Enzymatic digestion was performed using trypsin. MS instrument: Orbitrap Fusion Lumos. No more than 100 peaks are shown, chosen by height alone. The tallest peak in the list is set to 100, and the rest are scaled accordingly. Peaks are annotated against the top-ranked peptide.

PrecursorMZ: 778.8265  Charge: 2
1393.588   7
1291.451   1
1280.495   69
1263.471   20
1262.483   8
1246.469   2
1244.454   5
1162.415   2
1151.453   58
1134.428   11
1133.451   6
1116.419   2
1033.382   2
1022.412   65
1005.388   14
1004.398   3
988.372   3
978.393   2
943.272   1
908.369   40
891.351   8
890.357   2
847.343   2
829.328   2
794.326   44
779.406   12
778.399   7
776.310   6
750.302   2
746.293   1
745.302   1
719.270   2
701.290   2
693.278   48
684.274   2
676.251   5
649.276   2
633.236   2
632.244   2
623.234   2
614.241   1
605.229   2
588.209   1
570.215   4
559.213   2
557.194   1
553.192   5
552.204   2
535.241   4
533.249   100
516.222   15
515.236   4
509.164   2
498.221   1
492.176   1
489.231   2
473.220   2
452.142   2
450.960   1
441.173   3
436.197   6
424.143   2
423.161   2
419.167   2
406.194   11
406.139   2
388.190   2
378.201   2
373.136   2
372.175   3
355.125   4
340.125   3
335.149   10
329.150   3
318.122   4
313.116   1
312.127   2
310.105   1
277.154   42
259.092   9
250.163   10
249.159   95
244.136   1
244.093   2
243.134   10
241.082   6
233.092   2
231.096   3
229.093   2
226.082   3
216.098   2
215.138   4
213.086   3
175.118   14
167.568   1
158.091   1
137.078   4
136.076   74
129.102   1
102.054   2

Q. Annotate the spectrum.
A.
175.118 → y1+ +R
335.149 → y2+ +C[+57.0215]
436.197 → y3+ +T
533.249 → y4+ +P
693.278 → y5+ +C[+57.0215]
794.326 → y6+ +T
908.369 → y7+ +N
1022.412 → y8+ +N
1151.453 → y9+ +E
1280.495 → y10+ +E
1393.588 → y11+ +L
277.154 → b2+ +YL
406.194 → b3+ +E
535.241 → b4+ +E
649.276 → b5+ +N
158.091 → y1-NH3+
318.122 → y2-NH3+
419.167 → y3-NH3+
515.236 → y4-H2O+
516.222 → y4-NH3+
676.251 → y5-NH3+
776.310 → y6-H2O+
890.357 → y7-H2O+
891.351 → y7-NH3+
1004.398 → y8-H2O+
1005.388 → y8-NH3+
1133.451 → y9-H2O+
1134.428 → y9-NH3+
1262.483 → y10-H2O+
1263.471 → y10-NH3+
388.190 → b3-H2O+
746.293 → b6-NH3+
847.343 → b7-NH3+
249.159 → a2+
378.201 → a3+
215.138 → LE-CO internal
216.098 → NT internal
226.082 → EN-H2O internal
229.093 → NN internal
231.096 → EE-CO internal
241.082 → EE-H2O internal
243.134 → LE internal
244.093 → EN internal
259.092 → EE internal
355.125 → EEN-H2O internal
372.175 → LEE internal
373.136 → EEN internal
102.054 → immonium E
136.076 → immonium Y
137.078 → immonium Y isotope
244.136 → LE internal isotope
250.163 → a2+ isotope

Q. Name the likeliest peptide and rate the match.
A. YLEENNTC[+57.0215]PTC[+57.0215]R [99%]

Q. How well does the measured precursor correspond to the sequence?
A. That is an error of -0.7 ppm, since the calculated m/z is 778.8270.

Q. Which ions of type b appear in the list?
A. b2, b3, b4 and b5.